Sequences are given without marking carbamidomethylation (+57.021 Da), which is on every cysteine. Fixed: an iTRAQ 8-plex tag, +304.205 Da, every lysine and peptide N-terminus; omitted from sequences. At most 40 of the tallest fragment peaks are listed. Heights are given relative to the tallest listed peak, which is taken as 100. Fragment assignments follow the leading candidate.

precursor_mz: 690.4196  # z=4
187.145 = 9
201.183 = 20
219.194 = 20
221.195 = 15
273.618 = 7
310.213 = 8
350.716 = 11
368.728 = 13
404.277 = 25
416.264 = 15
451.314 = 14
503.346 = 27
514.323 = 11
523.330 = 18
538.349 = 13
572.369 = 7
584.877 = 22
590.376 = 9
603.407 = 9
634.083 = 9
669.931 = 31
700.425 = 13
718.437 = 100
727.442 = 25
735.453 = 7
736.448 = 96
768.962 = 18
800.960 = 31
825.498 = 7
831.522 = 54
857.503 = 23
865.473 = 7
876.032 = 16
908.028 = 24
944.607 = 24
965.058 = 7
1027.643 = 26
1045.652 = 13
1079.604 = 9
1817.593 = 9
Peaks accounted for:
ion	m/z
y(1)	451.314
y(2)	538.349
y(4)	736.448
y(4)++	368.728
y(5)++	584.877
y(7)++	669.931
y(8)++	727.442
y(9)++	800.960
y(10)++	857.503
y(11)++	908.028
b(1)	404.277
b(2)	503.346
b(3)	590.376
b(4)	718.437
b(5)	831.522
b(6)	944.607
b(7)	1045.652
y(9)-CH4SO++	768.962
y(10)-CH4SO++	825.498
y(11)-CH4SO++	876.032
b(3)-H2O	572.369
b(4)-H2O	700.425
b(7)-H2O	1027.643
internal-GLK	603.407
Possible identities:
1. VVSQLLTLM(+15.99)DGLKPTSK, secure
PTMs: oxidation on M9
Theoretical neutral mass: 2757.6442 Da
Mass error: +1.8 ppm
Backbone bonds with an ion: 14 of 16
Observed mass: 2757.649 Da
Order taken from the database: G11-L12, P14-T15

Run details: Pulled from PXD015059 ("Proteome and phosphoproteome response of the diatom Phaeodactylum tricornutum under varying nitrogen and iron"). Sample species: Phaeodactylum tricornutum. Sample conditions: material: cells; fraction: fraction 3. The instrument used was LTQ Orbitrap Velos.